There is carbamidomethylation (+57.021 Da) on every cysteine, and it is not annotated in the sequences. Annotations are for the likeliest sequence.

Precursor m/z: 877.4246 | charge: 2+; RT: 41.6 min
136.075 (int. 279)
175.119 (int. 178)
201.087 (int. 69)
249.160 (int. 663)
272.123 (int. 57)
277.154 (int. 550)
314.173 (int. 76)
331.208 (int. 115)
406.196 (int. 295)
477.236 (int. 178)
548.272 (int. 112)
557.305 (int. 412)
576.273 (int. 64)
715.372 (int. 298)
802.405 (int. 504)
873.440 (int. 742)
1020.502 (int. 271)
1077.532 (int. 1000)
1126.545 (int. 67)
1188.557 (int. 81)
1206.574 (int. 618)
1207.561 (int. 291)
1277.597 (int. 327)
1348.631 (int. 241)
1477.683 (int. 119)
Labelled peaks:
175.119  y1 +R
331.208  y3 +GV
557.305  y5 +PE
715.372  y7 +GT
802.405  y8 +S
873.440  y9 +A
1020.502  y10 +F
1077.532  y11 +G
1206.574  y12 +E
1277.597  y13 +A
1348.631  y14 +A
1477.683  y15 +E
277.154  b2 +YL
406.196  b3 +E
477.236  b4 +A
548.272  b5 +A
1188.557  y12-H2O
249.160  a2
201.087  int(EA)
272.123  int(EAA)
314.173  int(LEA)
136.075  imm Y
Peptide call: YLEAAEGFASGTPEGVR
Posterior probability: 99%
PTMs: none | Explained intensity: 94% | Bonds covered: 12 of 16 | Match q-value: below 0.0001 | Source protein: Fido domain-containing protein (RAM_45225, A0A9R0P781) | Protein positions: 199-215 | Precursor neutral mass: 1752.835 Da | Residues whose order the peaks leave open: Y1-L2, G11-T12, P13-E14, G15-V16

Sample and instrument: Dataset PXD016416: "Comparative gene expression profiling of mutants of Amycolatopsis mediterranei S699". Taxonomy: Amycolatopsis mediterranei S699. Sample conditions: material: cells. Proteolytic enzyme: trypsin. The instrument in this experiment was Q Exactive.